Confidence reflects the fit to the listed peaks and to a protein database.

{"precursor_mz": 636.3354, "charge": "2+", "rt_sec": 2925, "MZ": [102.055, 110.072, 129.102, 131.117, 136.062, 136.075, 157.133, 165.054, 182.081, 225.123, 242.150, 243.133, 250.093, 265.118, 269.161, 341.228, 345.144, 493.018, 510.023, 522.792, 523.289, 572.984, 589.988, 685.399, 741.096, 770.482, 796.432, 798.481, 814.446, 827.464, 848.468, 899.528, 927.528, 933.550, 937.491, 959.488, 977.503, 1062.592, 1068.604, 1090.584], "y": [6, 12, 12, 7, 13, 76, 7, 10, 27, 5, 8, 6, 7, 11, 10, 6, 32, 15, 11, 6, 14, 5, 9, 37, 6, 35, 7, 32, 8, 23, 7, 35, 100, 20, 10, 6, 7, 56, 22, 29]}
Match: ALRKSEIEYY (secure)
PTMs: none
Formula: C58H90N14O18
Precursor error: +0.4 ppm
Share of listed intensity explained: 65%
Backbone bonds with an ion: 5 of 9
Source protein: Large ribosomal subunit protein eL30 (RPL30, P62888)
Position in protein: 54-63
Organism: Homo sapiens
Neutral mass: 1270.656 Da
Interpreted peaks: 102.055 -> imm. E | 136.075 -> imm. Y | 157.133 -> a2 | 182.081 -> y1 | 225.123 -> internal EI-H2O | 243.133 -> internal EI | 341.228 -> b3 | 345.144 -> y2 | 685.399 -> b6 | 770.482 -> a7 | 798.481 -> b7 | 899.528 -> a8 | 927.528 -> b8 | 1062.592 -> a9 | 1090.584 -> b9

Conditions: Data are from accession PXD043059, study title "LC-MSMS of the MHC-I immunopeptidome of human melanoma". Sample organism: Homo sapiens. The sample: extract: MHC class I immunoprecipitated peptides. Was there a digestion step? No, the peptides were measured without protease treatment. Mass spectrometer used: orbitrap.